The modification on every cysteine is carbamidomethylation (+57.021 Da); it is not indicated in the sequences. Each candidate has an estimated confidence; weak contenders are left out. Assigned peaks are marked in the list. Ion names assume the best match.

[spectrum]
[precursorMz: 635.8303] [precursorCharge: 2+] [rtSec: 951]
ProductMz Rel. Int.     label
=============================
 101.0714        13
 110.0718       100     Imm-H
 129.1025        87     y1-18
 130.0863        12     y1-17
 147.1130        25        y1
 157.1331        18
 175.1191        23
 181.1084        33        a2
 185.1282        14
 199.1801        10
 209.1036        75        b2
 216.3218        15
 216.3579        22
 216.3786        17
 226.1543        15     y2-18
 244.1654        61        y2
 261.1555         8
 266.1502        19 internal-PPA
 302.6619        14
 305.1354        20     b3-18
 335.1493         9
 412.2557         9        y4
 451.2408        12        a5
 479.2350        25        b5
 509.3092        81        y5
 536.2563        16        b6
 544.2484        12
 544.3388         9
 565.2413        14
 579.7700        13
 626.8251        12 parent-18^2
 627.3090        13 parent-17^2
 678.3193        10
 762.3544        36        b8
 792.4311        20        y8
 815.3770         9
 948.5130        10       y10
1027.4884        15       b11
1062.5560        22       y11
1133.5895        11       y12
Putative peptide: HANGVGPEPPAPK (confident)
Molecular formula: C56H87N17O17
Theoretical neutral mass: 1269.6466 Da
Mass error: -0.4 ppm
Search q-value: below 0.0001
Source protein: Phosphoacetylglucosamine mutase (A0A068Y8R5)
Organism: Echinococcus multilocularis
Order not shown by the fragments: G4-V5, P7-E8, P10-A11

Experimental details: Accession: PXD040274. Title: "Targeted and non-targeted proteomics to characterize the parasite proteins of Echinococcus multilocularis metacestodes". The sample was sourced from Echinococcus multilocularis. Vesicle tissue lysed in 8 M urea, reduced, alkylated, short SDS-PAGE, lane cut into five slices, in-gel trypsin digestion; nanoLC C18 40-min gradient on Q Exactive, data-dependent top-10 label-free acquisition. Experimental condition: material: metacestode vesicle tissue; method: nanoLC C18, Q Exactive, data-dependent label-free. Protease used: trypsin. Which fragmentation method? HCD.